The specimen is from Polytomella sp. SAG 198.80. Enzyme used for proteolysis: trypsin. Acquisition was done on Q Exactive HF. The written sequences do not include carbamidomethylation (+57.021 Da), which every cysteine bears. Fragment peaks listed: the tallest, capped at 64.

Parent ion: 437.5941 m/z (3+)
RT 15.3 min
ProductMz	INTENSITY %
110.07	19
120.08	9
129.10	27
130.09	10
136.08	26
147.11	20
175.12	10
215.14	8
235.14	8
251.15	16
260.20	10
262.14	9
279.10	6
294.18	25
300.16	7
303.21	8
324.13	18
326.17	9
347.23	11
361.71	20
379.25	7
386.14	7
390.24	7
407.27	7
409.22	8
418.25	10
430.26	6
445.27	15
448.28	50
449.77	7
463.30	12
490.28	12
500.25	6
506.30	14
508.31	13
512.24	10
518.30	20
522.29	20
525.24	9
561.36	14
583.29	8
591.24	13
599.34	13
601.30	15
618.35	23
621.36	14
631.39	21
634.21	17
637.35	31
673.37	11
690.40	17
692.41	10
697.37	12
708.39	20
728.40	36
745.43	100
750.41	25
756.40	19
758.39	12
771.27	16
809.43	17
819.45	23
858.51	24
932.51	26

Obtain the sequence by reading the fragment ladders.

The uncharged mass of the precursor at m/z 437.5941 (3+) is 1309.760 Da.

y series, reading in from the C-terminus, initial value water plus a proton (19.018):
y1 147.11: +128.09 = K
y2 260.20: +113.09 = L/I
y3 347.23: +87.03 = S
y4 448.28: +101.05 = T
y5 561.36: +113.08 = L/I
y6 690.40: +129.04 = E
y7 819.45: +129.05 = E
From the last y ion up to MH+: 491.32 = a stretch that the mass alone does not identify

b series | from N-terminus | start H+ (1.007):
b2 251.15: +250.14 = tentatively H + L/I, order unknown
b3 379.25: +128.10 = K
b? 750.41: +371.16 = a stretch that the mass alone does not identify

The complement of y 819.45 lies 113.08 from b 379.25: L/I

Result: <250.14>KLEELTSLK, incomplete where a mass is shown. L stands for leucine or isoleucine, which have the same mass.

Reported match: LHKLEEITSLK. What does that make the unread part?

250.14 = LH (calculated 250.143)
Calculated mass 1309.761 Da; observed 1309.760 Da.

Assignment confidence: near certain
Fragment ions:
| m/z | ion |
|---|---|
| 110.07 | imm H |
| 129.10 | y(1)-18 |
| 130.09 | y(1)-17 |
| 147.11 | y(1) |
| 251.15 | b(2) |
| 260.20 | y(2) |
| 347.23 | y(3) |
| 379.25 | b(3) |
| 430.26 | y(4)-18 |
| 448.28 | y(4) |
| 561.36 | y(5) |
| 599.34 | y(10)(2+) |
| 673.37 | y(6)-17 |
| 690.40 | y(6) |
| 750.41 | b(6) |
| 819.45 | y(7) |
Probably mixed in: VYDALNLQSKR (3+), giving y(1) 175.12, y(2) 303.21, y(3) 390.24, y(4) 518.30, y(5) 631.39, y(6) 745.43, y(7) 858.51